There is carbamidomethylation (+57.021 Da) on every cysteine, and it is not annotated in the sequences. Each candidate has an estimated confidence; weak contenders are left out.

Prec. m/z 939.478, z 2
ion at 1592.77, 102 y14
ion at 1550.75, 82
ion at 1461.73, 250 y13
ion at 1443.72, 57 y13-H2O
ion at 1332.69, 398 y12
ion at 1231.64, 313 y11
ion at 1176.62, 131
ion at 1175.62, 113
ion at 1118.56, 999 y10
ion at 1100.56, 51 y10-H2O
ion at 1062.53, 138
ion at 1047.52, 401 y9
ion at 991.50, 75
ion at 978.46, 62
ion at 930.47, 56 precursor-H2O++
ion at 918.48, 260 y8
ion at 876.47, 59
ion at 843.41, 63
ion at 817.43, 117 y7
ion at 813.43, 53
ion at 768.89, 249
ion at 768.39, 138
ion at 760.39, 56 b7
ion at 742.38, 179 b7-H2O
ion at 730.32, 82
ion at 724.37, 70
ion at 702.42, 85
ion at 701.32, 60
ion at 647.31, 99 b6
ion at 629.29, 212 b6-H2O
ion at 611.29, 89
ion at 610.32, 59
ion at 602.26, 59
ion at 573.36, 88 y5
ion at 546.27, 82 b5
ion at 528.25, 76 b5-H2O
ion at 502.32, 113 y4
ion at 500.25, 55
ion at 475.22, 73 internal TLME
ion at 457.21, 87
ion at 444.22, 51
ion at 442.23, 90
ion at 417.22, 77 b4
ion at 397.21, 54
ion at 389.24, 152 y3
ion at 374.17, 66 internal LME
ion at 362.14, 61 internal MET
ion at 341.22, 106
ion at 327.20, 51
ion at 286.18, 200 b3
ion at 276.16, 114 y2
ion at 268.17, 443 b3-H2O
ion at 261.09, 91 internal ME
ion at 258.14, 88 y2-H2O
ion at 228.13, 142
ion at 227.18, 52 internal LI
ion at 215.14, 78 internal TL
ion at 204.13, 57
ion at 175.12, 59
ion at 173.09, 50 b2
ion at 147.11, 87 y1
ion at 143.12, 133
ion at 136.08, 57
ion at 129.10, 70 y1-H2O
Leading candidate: ATLMETIAETDEALIEK
Match confidence: 99%
Mods: none | Chemical formula: C80H136N18O31S | Observed mass: 1876.941 Da

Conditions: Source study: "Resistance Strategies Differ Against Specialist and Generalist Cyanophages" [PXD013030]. The study examines how naturally resistant marine Synechococcus cyanobacteria resist infection by specialist and generalist cyanophages, and whether resistance acts outside the cell (blocking entry) or inside it (arrest during infection). Proteomics was run on cyanobacterial cultures infected with cyanophages, plus an uninfected culture. Sample details: organism: Synechococcus; treatment: cyanophage infection. Protease: trypsin. Instrument: Q Exactive (fragmentation by HCD).